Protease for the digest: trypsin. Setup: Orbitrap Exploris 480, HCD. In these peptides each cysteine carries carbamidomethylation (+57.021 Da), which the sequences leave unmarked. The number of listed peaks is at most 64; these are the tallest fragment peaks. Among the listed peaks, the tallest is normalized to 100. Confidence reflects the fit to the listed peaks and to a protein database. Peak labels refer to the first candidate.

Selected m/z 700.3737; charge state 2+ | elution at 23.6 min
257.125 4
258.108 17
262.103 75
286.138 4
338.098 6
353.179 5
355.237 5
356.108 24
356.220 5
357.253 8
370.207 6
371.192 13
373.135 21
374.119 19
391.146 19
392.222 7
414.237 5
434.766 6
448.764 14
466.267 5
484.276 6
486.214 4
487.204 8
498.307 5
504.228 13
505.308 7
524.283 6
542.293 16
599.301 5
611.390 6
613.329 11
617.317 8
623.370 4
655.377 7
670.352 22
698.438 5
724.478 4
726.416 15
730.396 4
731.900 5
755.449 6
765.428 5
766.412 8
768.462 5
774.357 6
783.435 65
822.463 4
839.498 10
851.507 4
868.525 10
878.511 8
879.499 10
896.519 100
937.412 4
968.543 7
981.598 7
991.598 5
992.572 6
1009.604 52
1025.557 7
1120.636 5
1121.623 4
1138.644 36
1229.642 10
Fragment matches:
617.317	y5
730.396	y6 +I
414.237	y7²⁺ +P
286.138	b3 +DGL
670.352	b7
783.435	b8 +I
765.428	b8-H2O
Best match: DGLISSPIEELAR, 90%
Matched intensity: 14%
Stretches of unproven order: D1-L3, I4-S6, E9-R13